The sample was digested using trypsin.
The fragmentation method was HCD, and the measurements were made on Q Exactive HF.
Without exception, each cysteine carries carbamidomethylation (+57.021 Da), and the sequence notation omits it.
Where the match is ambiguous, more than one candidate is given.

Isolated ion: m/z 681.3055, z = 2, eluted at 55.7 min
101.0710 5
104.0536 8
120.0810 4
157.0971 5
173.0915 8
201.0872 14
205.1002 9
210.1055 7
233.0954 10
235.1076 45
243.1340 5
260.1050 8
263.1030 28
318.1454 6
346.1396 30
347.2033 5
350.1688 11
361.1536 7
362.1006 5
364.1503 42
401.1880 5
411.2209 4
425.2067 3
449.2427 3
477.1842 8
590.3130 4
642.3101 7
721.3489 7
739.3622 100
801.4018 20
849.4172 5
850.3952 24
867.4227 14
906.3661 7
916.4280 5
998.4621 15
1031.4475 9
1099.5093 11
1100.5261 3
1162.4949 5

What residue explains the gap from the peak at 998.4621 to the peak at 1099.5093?
The spacing comes out at 101.0472. That corresponds to threonine (T), residue mass 101.0477.

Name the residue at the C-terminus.
Lysine, K.

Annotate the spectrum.
101.0710: Q immonium, 104.0536: M immonium, 120.0810: F immonium, 205.1002: int TM-CO, 233.0954: int TM, 235.1076: a2, 260.1050: int MQ, 263.1030: b2, 346.1396: b3-H2O, 361.1536: int TMQ, 364.1503: b3, 411.2209: y3, 425.2067: y8-H2O^2, 477.1842: b4-H2O, 642.3101: y6, 721.3489: y7-H2O, 739.3622: y7, 849.4172: y8-H2O, 850.3952: y8-NH3, 867.4227: y8, 998.4621: y9, 1099.5093: y10

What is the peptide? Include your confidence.
  DFTMQPSGSTYK, 99%

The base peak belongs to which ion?
The peak at m/z 739.3622 is assigned to y7, which represents the last 7 residues (PSGSTYK), charge 1+.

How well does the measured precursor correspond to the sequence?
The m/z calculates to 681.3057, so the error is -0.3 ppm.

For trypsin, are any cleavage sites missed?
Missed cleavages: none.